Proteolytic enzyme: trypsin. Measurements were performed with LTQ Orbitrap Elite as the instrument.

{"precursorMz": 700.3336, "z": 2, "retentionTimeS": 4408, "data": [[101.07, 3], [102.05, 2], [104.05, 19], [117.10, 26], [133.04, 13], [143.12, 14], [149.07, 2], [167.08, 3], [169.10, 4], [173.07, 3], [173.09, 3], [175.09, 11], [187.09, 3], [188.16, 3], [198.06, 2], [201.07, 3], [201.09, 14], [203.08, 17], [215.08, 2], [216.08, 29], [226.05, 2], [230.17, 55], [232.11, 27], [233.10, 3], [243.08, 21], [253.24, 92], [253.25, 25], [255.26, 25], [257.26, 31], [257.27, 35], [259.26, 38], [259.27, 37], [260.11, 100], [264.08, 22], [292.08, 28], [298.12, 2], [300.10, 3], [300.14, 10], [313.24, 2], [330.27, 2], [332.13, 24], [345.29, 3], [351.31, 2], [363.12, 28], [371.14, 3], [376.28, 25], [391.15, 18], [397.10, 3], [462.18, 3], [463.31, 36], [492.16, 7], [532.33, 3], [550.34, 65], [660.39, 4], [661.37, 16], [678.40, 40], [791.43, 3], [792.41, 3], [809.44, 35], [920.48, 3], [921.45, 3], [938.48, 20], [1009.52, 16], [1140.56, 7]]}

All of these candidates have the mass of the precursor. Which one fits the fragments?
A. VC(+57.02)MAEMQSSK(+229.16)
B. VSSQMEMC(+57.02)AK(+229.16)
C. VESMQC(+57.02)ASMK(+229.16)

The answer is A.

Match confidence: secure
Peaks accounted for: {"y1": 376.28, "y2": 463.31, "y3": 550.34, "y4": 678.40, "y5": 809.44, "y6": 938.48, "y7": 1009.52, "y8": 1140.56, "b2": 260.11, "b3": 391.15, "b4": 462.18, "y3-H2O": 532.33, "y4-H2O": 660.39, "y4-NH3": 661.37, "y5-H2O": 791.43, "y5-NH3": 792.41, "y6-H2O": 920.48, "y6-NH3": 921.45, "a2": 232.11, "AE-CO internal": 173.09, "MA-CO internal": 175.09, "AE internal": 201.09, "MA internal": 203.08, "C(+57.02)M-CO internal": 264.08, "C(+57.02)M internal": 292.08, "MAE internal": 332.13, "C(+57.02)MA internal": 363.12, "C(+57.02)MAE internal": 492.16, "imm(Q)": 101.07, "imm(E)": 102.05, "imm(M)": 104.05, "imm(C(cam))": 133.04, "intact tag": 230.17}